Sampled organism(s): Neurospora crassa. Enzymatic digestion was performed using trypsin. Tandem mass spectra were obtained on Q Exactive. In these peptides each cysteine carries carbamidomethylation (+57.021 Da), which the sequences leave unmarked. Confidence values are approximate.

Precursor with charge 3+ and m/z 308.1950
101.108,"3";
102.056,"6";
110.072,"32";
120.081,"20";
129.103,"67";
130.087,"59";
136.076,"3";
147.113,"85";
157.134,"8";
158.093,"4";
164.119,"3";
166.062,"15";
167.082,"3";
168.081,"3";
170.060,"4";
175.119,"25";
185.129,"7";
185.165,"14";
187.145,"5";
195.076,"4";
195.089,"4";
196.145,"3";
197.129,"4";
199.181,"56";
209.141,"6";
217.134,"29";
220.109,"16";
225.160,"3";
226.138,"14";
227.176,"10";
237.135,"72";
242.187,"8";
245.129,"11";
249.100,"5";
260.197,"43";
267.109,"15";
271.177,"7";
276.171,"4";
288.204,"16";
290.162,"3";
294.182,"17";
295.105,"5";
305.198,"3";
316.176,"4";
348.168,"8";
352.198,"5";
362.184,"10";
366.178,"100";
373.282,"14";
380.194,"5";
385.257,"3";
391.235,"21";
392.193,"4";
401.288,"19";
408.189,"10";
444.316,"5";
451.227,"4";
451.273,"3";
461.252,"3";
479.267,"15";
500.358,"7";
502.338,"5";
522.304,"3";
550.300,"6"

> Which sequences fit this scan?
VHELALLK - 0.99

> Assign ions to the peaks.
101.108  Imm-K
102.056  Imm-E
110.072  Imm-H
129.103  y1-H2O
130.087  y1-NH3
147.113  y1
157.134  internal LA-CO
185.129  internal LA
187.145  y3++
199.181  internal LL-CO
209.141  a2
227.176  internal LL
237.135  b2
242.187  y2-H2O
249.100  internal HE-H2O
260.197  y2
267.109  internal HE
348.168  b3-H2O
362.184  internal HEL-H2O
366.178  b3
373.282  y3
380.194  internal HEL
444.316  y4
461.252  b4-H2O
479.267  b4
522.304  a5
550.300  b5

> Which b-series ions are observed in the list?
b2, b3, b4 and b5.

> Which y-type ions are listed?
y1, y2, y3 and y4.

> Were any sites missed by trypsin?
Zero.

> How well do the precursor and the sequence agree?
Theory gives m/z 308.1955; the error is then -1.7 ppm.